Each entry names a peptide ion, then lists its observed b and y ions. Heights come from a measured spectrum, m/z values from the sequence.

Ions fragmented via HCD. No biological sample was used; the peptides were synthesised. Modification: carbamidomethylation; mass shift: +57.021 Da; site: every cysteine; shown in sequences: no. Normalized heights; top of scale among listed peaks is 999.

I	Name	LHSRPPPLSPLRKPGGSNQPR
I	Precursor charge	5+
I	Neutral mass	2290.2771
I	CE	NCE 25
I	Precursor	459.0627
m/z	rel_int	Annotation
136.589	65	y(2)^2+
175.119	89	y(1)
200.619	29	y(3)^2+
247.645	138	b(4)^2+
251.150	825	b(2)
257.640	61	y(4)^2+
272.172	999	y(2)
296.172	61	b(5)^2+
338.182	31	b(3)
344.698	121	b(6)^2+
393.224	121	b(7)^2+
400.230	349	y(3)
406.704	34	y(8)^2+
436.249	226	y(12)^3+
449.767	258	b(8)^2+
465.260	220	y(13)^3+
493.283	240	b(9)^2+
493.968	32	b(13)^3+
494.283	153	b(4)
514.273	247	y(4)
535.306	244	y(15)^3+
541.809	81	b(10)^2+
564.334	54	b(16)^3+
567.657	104	y(16)^3+
593.344	155	b(17)^3+
600.008	200	y(17)^3+
601.305	45	y(5)
631.359	184	b(18)^3+
653.871	280	y(12)^2+
697.387	148	y(13)^2+

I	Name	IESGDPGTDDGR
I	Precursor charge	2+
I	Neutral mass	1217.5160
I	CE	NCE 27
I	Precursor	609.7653
m/z	rel_int	Annotation
232.140	72	y(2)
243.134	525	b(2)
359.162	141	y(7)^2+
416.675	73	y(8)^2+
502.214	161	b(5)
717.316	999	y(7)
889.365	130	y(9)
976.397	774	y(10)
1105.439	93	y(11)

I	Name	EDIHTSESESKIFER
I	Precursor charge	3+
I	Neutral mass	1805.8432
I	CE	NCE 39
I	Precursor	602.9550
m/z	rel_int	Annotation
175.119	450	y(1)
226.119	31	y(3)^2+
245.077	172	b(2)
304.162	137	y(2)
346.708	39	y(5)^2+
390.224	68	y(6)^2+
451.230	730	y(3)
495.220	107	b(4)
498.261	54	y(8)^2+
562.783	30	y(9)^2+
564.314	999	y(4)
596.267	76	b(5)
606.299	68	y(10)^2+
656.823	71	y(11)^2+
683.299	11	b(6)
692.409	219	y(5)
725.352	36	y(12)^2+
779.441	361	y(6)
812.342	36	b(7)
899.374	32	b(8)
908.484	91	y(7)
995.516	168	y(8)
1028.417	9	b(9)
1124.558	54	y(9)
1211.590	106	y(10)
1312.638	58	y(11)

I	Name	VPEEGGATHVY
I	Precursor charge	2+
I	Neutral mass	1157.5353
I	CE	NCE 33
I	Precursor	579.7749
m/z	rel_int	Annotation
182.081	65	y(1)
197.128	147	b(2)
281.150	134	y(2)
324.161	4	y(6)^2+
326.171	65	b(3)
352.672	10	y(7)^2+
417.193	4	y(8)^2+
418.208	154	y(3)
439.704	669	b(9)^2+
455.214	43	b(4)
481.714	4	y(9)^2+
489.238	60	b(10)^2+
512.235	17	b(5)
519.256	68	y(4)
530.241	999	y(10)^2+
569.257	7	b(6)
590.293	27	y(5)
640.294	25	b(7)
647.315	50	y(6)
704.336	188	y(7)
741.341	91	b(8)
833.379	249	y(8)
878.400	109	b(9)
962.421	217	y(9)
1059.474	80	y(10)

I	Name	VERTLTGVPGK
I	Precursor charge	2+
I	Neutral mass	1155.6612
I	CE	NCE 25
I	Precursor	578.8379
m/z	rel_int	Annotation
147.113	58	y(1)
204.134	42	y(2)
229.118	5	b(2)
301.187	999	y(3)
379.214	7	b(7)^2+
385.219	10	b(3)
400.255	9	y(4)
428.748	19	b(8)^2+
457.277	15	y(5)
464.782	35	y(9)^2+
477.274	14	b(9)^2+
486.267	2	b(4)
505.785	4	b(10)^2+
529.304	6	y(10)^2+
558.325	13	y(6)
599.351	13	b(5)
671.409	4	y(7)
700.399	15	b(6)
757.420	46	b(7)
772.456	8	y(8)
856.489	812	b(8)
928.557	4	y(9)
1010.563	30	b(10)

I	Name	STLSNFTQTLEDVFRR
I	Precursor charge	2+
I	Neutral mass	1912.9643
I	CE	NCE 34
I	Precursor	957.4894
m/z	rel_int	Annotation
175.119	908	y(1)
189.087	267	b(2)
302.171	93	b(3)
331.220	44	y(2)
389.203	124	b(4)
478.288	66	y(3)
503.246	49	b(5)
518.283	65	y(8)^2+
577.357	999	y(4)
632.836	111	y(10)^2+
650.314	150	b(6)
692.384	238	y(5)
706.370	223	y(11)^2+
751.362	37	b(7)
763.392	171	y(12)^2+
806.908	274	y(13)^2+
821.426	65	y(6)
863.450	240	y(14)^2+
879.421	85	b(8)
913.973	92	y(15)^2+
934.510	122	y(7)
1035.558	167	y(8)
1163.617	41	y(9)
1264.664	139	y(10)
1337.622	89	b(12)
1411.733	71	y(11)
1525.776	46	y(12)
1612.808	71	y(13)
1739.860	130	b(15)